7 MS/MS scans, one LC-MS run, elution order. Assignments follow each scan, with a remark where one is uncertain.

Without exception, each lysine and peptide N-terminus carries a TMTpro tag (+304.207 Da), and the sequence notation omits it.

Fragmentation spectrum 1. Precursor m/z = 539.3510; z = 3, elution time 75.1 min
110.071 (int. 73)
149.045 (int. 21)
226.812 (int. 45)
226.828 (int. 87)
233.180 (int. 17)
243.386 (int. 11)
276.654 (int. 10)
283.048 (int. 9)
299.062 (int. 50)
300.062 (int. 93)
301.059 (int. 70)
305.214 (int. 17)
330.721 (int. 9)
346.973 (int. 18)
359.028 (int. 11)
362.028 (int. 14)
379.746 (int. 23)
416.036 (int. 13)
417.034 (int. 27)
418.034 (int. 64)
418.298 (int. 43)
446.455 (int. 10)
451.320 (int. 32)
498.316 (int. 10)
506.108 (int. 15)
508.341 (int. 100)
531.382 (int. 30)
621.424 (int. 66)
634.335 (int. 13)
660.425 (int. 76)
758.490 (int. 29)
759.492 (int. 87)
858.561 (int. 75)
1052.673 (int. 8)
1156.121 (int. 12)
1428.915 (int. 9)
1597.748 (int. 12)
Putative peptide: LIEVVHIGK 99%
Ion assignments:
110.071 (int. 73) "immonium H"
149.045 (int. 21) "?"
226.812 (int. 45) "?"
226.828 (int. 87) "?"
233.180 (int. 17) "?"
243.386 (int. 11) "?"
276.654 (int. 10) "?"
283.048 (int. 9) "?"
299.062 (int. 50) "?"
300.062 (int. 93) "?"
301.059 (int. 70) "?"
305.214 (int. 17) "intact tag"
330.721 (int. 9) "?"
346.973 (int. 18) "?"
359.028 (int. 11) "?"
362.028 (int. 14) "?"
379.746 (int. 23) "y4 2+"
416.036 (int. 13) "?"
417.034 (int. 27) "?"
418.034 (int. 64) "?"
418.298 (int. 43) "b1"
446.455 (int. 10) "?"
451.320 (int. 32) "y1"
498.316 (int. 10) "b6 2+"
506.108 (int. 15) "?"
508.341 (int. 100) "y2"
531.382 (int. 30) "b2"
621.424 (int. 66) "y3"
634.335 (int. 13) "?"
660.425 (int. 76) "b3"
758.490 (int. 29) "y4"
759.492 (int. 87) "b4"
858.561 (int. 75) "b5"
1052.673 (int. 8) "?"
1156.121 (int. 12) "?"
1428.915 (int. 9) "?"
1597.748 (int. 12) "?"

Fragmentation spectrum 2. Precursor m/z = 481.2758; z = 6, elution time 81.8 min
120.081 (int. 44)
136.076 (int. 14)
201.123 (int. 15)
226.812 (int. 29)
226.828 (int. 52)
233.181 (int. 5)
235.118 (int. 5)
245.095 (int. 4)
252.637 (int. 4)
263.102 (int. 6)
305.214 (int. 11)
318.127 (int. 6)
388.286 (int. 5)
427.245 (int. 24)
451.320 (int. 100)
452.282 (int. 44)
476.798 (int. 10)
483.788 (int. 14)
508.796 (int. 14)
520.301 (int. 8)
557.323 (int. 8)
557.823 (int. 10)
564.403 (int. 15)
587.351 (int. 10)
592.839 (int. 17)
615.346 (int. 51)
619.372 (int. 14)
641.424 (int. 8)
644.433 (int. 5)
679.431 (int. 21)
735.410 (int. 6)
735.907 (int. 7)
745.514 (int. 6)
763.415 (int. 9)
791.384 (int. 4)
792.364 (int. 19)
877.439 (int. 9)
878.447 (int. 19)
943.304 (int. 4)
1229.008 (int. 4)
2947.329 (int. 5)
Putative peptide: TNVPHIFAIGDIVGQPM[+15.9949]LAHK 90%
Ion assignments:
120.081 (int. 44) "immonium F"
136.076 (int. 14) "?"
201.123 (int. 15) "?"
226.812 (int. 29) "?"
226.828 (int. 52) "?"
233.181 (int. 5) "?"
235.118 (int. 5) "?"
245.095 (int. 4) "?"
252.637 (int. 4) "?"
263.102 (int. 6) "?"
305.214 (int. 11) "intact tag"
318.127 (int. 6) "?"
388.286 (int. 5) "?"
427.245 (int. 24) "b5 2+"
451.320 (int. 100) "y1"
452.282 (int. 44) "?"
476.798 (int. 10) "y6-CH4SO 2+"
483.788 (int. 14) "b6 2+"
508.796 (int. 14) "y6 2+"
520.301 (int. 8) "b2"
557.323 (int. 8) "b7 2+"
557.823 (int. 10) "b7 2+ M+1"
564.403 (int. 15) "?"
587.351 (int. 10) "?"
592.839 (int. 17) "b8 2+"
615.346 (int. 51) "?"
619.372 (int. 14) "b3"
641.424 (int. 8) "?"
644.433 (int. 5) "?"
679.431 (int. 21) "?"
735.410 (int. 6) "b11 2+"
735.907 (int. 7) "b11 2+ M+1"
745.514 (int. 6) "?"
763.415 (int. 9) "?"
791.384 (int. 4) "?"
792.364 (int. 19) "?"
877.439 (int. 9) "?"
878.447 (int. 19) "?"
943.304 (int. 4) "?"
1229.008 (int. 4) "?"
2947.329 (int. 5) "?"

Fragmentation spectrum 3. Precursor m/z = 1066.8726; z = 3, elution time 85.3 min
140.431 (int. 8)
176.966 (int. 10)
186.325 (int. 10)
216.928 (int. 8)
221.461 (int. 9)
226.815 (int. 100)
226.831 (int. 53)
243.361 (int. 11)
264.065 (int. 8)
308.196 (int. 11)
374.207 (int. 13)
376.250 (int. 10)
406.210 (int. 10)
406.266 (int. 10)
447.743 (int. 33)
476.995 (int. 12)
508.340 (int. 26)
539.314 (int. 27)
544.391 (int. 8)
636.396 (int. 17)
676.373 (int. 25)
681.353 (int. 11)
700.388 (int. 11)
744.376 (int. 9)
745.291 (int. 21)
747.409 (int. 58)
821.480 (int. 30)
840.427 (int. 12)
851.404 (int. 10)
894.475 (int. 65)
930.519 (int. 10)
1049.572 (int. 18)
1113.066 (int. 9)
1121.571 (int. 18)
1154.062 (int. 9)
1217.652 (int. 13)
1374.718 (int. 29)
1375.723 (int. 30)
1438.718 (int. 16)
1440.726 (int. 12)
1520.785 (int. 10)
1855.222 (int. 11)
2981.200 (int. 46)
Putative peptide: AYHAFPPLTNSAGEPTGAMYGVLNM[+15.9949]LR 30% or AYHAFPPLTNSAGEPTGAM[+15.9949]YGVLNMLR 25%
The peaks do not settle the modification site.
Ion assignments, taking the likeliest candidate:
140.431 (int. 8) "?"
176.966 (int. 10) "?"
186.325 (int. 10) "?"
216.928 (int. 8) "?"
221.461 (int. 9) "?"
226.815 (int. 100) "?"
226.831 (int. 53) "?"
243.361 (int. 11) "?"
264.065 (int. 8) "?"
308.196 (int. 11) "internal PPL"
374.207 (int. 13) "b4 2+"
376.250 (int. 10) "b1"
406.210 (int. 10) "?"
406.266 (int. 10) "?"
447.743 (int. 33) "b5 2+"
476.995 (int. 12) "?"
508.340 (int. 26) "?"
539.314 (int. 27) "b2"
544.391 (int. 8) "?"
636.396 (int. 17) "?"
676.373 (int. 25) "b3"
681.353 (int. 11) "?"
700.388 (int. 11) "?"
744.376 (int. 9) "?"
745.291 (int. 21) "?"
747.409 (int. 58) "b4"
821.480 (int. 30) "?"
840.427 (int. 12) "?"
851.404 (int. 10) "?"
894.475 (int. 65) "b5"
930.519 (int. 10) "?"
1049.572 (int. 18) "?"
1113.066 (int. 9) "?"
1121.571 (int. 18) "?"
1154.062 (int. 9) "?"
1217.652 (int. 13) "?"
1374.718 (int. 29) "y13-CH4SO"
1375.723 (int. 30) "y13-CH4SO M+1"
1438.718 (int. 16) "y13"
1440.726 (int. 12) "?"
1520.785 (int. 10) "?"
1855.222 (int. 11) "?"
2981.200 (int. 46) "?"

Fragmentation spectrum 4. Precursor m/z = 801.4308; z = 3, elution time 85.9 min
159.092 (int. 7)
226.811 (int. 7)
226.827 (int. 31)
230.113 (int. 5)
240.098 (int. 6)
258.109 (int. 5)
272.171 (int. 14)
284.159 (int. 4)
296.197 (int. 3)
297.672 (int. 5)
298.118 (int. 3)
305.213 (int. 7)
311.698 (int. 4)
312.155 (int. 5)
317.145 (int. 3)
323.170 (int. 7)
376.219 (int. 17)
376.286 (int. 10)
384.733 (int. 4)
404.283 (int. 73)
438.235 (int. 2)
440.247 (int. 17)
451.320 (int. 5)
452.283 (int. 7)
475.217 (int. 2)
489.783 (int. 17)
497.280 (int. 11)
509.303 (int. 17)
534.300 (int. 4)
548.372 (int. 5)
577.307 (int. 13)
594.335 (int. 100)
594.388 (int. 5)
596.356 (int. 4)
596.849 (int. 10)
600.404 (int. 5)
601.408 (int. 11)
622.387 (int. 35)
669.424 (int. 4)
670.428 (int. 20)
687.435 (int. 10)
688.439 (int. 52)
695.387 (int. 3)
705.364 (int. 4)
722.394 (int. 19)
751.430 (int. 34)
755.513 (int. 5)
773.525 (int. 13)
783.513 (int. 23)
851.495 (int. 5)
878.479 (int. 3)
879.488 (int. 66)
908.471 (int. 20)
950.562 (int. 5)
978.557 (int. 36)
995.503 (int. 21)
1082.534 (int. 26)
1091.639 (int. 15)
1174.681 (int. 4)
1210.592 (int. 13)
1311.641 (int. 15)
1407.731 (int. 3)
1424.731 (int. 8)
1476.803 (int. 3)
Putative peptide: FGLEQVLTQSSWQPPQPR 99%
Ion assignments:
159.092 (int. 7) "immonium W"
226.811 (int. 7) "?"
226.827 (int. 31) "?"
230.113 (int. 5) "internal TQ"
240.098 (int. 6) "internal EQ-H2O"
258.109 (int. 5) "internal EQ"
272.171 (int. 14) "y2"
284.159 (int. 4) "?"
296.197 (int. 3) "?"
297.672 (int. 5) "y5 2+"
298.118 (int. 3) "?"
305.213 (int. 7) "intact tag"
311.698 (int. 4) "?"
312.155 (int. 5) "?"
317.145 (int. 3) "internal TQS"
323.170 (int. 7) "internal QPP"
376.219 (int. 17) "?"
376.286 (int. 10) "?"
384.733 (int. 4) "?"
404.283 (int. 73) "?"
438.235 (int. 2) "?"
440.247 (int. 17) "?"
451.320 (int. 5) "?"
452.283 (int. 7) "b1"
475.217 (int. 2) "?"
489.783 (int. 17) "?"
497.280 (int. 11) "y4"
509.303 (int. 17) "b2"
534.300 (int. 4) "?"
548.372 (int. 5) "?"
577.307 (int. 13) "y5-NH3"
594.335 (int. 100) "y5"
594.388 (int. 5) "a3"
596.356 (int. 4) "?"
596.849 (int. 10) "?"
600.404 (int. 5) "?"
601.408 (int. 11) "?"
622.387 (int. 35) "b3"
669.424 (int. 4) "?"
670.428 (int. 20) "?"
687.435 (int. 10) "?"
688.439 (int. 52) "?"
695.387 (int. 3) "?"
705.364 (int. 4) "y6-NH3"
722.394 (int. 19) "y6"
751.430 (int. 34) "b4"
755.513 (int. 5) "?"
773.525 (int. 13) "?"
783.513 (int. 23) "?"
851.495 (int. 5) "a5"
878.479 (int. 3) "?"
879.488 (int. 66) "b5"
908.471 (int. 20) "y7"
950.562 (int. 5) "a6"
978.557 (int. 36) "b6"
995.503 (int. 21) "y8"
1082.534 (int. 26) "y9"
1091.639 (int. 15) "b7"
1174.681 (int. 4) "b8-H2O"
1210.592 (int. 13) "y10"
1311.641 (int. 15) "y11"
1407.731 (int. 3) "?"
1424.731 (int. 8) "y12"
1476.803 (int. 3) "b11-H2O"

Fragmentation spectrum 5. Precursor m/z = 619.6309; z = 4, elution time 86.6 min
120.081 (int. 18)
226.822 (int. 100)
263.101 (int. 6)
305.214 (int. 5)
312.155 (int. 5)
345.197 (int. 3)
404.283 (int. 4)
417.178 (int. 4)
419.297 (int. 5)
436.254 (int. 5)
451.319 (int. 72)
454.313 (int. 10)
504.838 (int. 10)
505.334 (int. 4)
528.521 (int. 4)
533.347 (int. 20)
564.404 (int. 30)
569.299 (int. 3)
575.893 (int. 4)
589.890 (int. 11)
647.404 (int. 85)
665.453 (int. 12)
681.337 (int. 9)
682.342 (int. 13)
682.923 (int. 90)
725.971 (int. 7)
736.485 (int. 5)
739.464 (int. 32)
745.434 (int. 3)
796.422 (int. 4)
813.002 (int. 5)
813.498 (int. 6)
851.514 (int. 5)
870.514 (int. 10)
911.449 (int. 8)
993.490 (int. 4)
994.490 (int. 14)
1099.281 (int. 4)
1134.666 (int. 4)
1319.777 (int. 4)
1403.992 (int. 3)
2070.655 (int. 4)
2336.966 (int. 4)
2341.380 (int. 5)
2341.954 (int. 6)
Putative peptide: VKATGLDALFDATIK 65% or VKATGLDALFDATLK 35%
The sequence fits with Ile and with Leu.
Ion assignments, taking the likeliest candidate:
120.081 (int. 18) "immonium F"
226.822 (int. 100) "?"
263.101 (int. 6) "internal FD"
305.214 (int. 5) "intact tag"
312.155 (int. 5) "?"
345.197 (int. 3) "?"
404.283 (int. 4) "b1"
417.178 (int. 4) "?"
419.297 (int. 5) "?"
436.254 (int. 5) "?"
451.319 (int. 72) "y1"
454.313 (int. 10) "b3 2+"
504.838 (int. 10) "b4 2+"
505.334 (int. 4) "?"
528.521 (int. 4) "?"
533.347 (int. 20) "b5 2+"
564.404 (int. 30) "y2"
569.299 (int. 3) "?"
575.893 (int. 4) "?"
589.890 (int. 11) "b6 2+"
647.404 (int. 85) "b7 2+"
665.453 (int. 12) "y3"
681.337 (int. 9) "?"
682.342 (int. 13) "?"
682.923 (int. 90) "b8 2+"
725.971 (int. 7) "?"
736.485 (int. 5) "y4"
739.464 (int. 32) "b9 2+"
745.434 (int. 3) "?"
796.422 (int. 4) "?"
813.002 (int. 5) "b10 2+"
813.498 (int. 6) "b10 2+ M+1"
851.514 (int. 5) "y5"
870.514 (int. 10) "b11 2+"
911.449 (int. 8) "?"
993.490 (int. 4) "?"
994.490 (int. 14) "?"
1099.281 (int. 4) "?"
1134.666 (int. 4) "?"
1319.777 (int. 4) "?"
1403.992 (int. 3) "?"
2070.655 (int. 4) "?"
2336.966 (int. 4) "?"
2341.380 (int. 5) "?"
2341.954 (int. 6) "?"

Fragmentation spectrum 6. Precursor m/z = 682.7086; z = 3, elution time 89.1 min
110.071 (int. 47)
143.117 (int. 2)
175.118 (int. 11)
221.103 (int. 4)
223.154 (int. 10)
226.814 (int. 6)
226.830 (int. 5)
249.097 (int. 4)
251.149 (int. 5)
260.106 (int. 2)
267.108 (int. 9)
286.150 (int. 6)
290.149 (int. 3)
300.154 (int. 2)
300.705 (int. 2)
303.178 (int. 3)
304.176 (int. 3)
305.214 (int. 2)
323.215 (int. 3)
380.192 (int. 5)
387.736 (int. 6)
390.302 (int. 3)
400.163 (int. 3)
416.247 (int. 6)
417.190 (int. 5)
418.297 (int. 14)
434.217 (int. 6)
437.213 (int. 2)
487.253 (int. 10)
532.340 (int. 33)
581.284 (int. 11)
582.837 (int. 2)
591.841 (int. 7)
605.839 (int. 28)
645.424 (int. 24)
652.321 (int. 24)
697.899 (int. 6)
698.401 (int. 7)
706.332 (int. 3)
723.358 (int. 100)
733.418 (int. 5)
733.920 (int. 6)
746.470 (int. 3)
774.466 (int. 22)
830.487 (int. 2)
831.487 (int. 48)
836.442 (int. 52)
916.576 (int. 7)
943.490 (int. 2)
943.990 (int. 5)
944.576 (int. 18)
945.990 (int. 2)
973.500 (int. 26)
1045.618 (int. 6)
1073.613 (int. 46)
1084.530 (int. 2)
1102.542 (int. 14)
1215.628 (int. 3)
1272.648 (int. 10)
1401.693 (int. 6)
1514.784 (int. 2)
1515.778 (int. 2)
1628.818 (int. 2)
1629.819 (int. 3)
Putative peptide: LNLEGLEHIAAFMQR 99%
Ion assignments:
110.071 (int. 47) "immonium H"
143.117 (int. 2) "?"
175.118 (int. 11) "y1"
221.103 (int. 4) "?"
223.154 (int. 10) "internal HI-CO"
226.814 (int. 6) "?"
226.830 (int. 5) "?"
249.097 (int. 4) "internal EH-H2O"
251.149 (int. 5) "internal HI"
260.106 (int. 2) "internal MQ"
267.108 (int. 9) "internal EH"
286.150 (int. 6) "y2-NH3"
290.149 (int. 3) "internal AAF"
300.154 (int. 2) "internal LEG"
300.705 (int. 2) "?"
303.178 (int. 3) "y2"
304.176 (int. 3) "?"
305.214 (int. 2) "intact tag"
323.215 (int. 3) "?"
380.192 (int. 5) "internal LEH"
387.736 (int. 6) "?"
390.302 (int. 3) "a1"
400.163 (int. 3) "?"
416.247 (int. 6) "?"
417.190 (int. 5) "y3-NH3"
418.297 (int. 14) "b1"
434.217 (int. 6) "y3"
437.213 (int. 2) "internal GLEH"
487.253 (int. 10) "y8 2+"
532.340 (int. 33) "b2"
581.284 (int. 11) "y4"
582.837 (int. 2) "?"
591.841 (int. 7) "?"
605.839 (int. 28) "b8 2+"
645.424 (int. 24) "b3"
652.321 (int. 24) "y5"
697.899 (int. 6) "b10 2+"
698.401 (int. 7) "b10 2+ M+1"
706.332 (int. 3) "y6-NH3"
723.358 (int. 100) "y6"
733.418 (int. 5) "b11 2+"
733.920 (int. 6) "b11 2+ M+1"
746.470 (int. 3) "a4"
774.466 (int. 22) "b4"
830.487 (int. 2) "?"
831.487 (int. 48) "b5"
836.442 (int. 52) "y7"
916.576 (int. 7) "a6"
943.490 (int. 2) "?"
943.990 (int. 5) "?"
944.576 (int. 18) "b6"
945.990 (int. 2) "?"
973.500 (int. 26) "y8"
1045.618 (int. 6) "a7"
1073.613 (int. 46) "b7"
1084.530 (int. 2) "y9-H2O"
1102.542 (int. 14) "y9"
1215.628 (int. 3) "y10"
1272.648 (int. 10) "y11"
1401.693 (int. 6) "y12"
1514.784 (int. 2) "y13"
1515.778 (int. 2) "y13 M+1"
1628.818 (int. 2) "y14"
1629.819 (int. 3) "y14 M+1"

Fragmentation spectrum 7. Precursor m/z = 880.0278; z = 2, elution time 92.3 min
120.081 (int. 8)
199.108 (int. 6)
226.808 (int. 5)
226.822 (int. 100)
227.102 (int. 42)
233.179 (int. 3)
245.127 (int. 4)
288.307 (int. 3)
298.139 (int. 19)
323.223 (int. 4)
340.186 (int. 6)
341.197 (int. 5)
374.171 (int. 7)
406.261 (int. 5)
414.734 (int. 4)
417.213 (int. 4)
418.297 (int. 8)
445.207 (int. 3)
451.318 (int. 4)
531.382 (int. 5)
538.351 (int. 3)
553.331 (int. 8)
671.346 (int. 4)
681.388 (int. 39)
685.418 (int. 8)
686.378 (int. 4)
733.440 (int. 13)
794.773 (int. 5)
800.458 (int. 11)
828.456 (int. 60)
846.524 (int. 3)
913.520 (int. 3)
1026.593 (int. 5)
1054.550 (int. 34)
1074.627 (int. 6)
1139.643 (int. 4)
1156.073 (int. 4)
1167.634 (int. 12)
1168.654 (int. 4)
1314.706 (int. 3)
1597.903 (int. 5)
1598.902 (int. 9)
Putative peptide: IISDILDFSK 90%
Ion assignments:
120.081 (int. 8) "immonium F"
199.108 (int. 6) "?"
226.808 (int. 5) "?"
226.822 (int. 100) "?"
227.102 (int. 42) "?"
233.179 (int. 3) "?"
245.127 (int. 4) "?"
288.307 (int. 3) "?"
298.139 (int. 19) "?"
323.223 (int. 4) "?"
340.186 (int. 6) "?"
341.197 (int. 5) "?"
374.171 (int. 7) "?"
406.261 (int. 5) "?"
414.734 (int. 4) "?"
417.213 (int. 4) "?"
418.297 (int. 8) "b1"
445.207 (int. 3) "?"
451.318 (int. 4) "y1"
531.382 (int. 5) "b2"
538.351 (int. 3) "y2"
553.331 (int. 8) "?"
671.346 (int. 4) "?"
681.388 (int. 39) "?"
685.418 (int. 8) "y3"
686.378 (int. 4) "?"
733.440 (int. 13) "b4"
794.773 (int. 5) "?"
800.458 (int. 11) "?"
828.456 (int. 60) "?"
846.524 (int. 3) "b5"
913.520 (int. 3) "?"
1026.593 (int. 5) "?"
1054.550 (int. 34) "?"
1074.627 (int. 6) "b7"
1139.643 (int. 4) "?"
1156.073 (int. 4) "?"
1167.634 (int. 12) "?"
1168.654 (int. 4) "?"
1314.706 (int. 3) "?"
1597.903 (int. 5) "?"
1598.902 (int. 9) "?"

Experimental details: The peptides result from digestion with trypsin. Instrument: Orbitrap Fusion Lumos.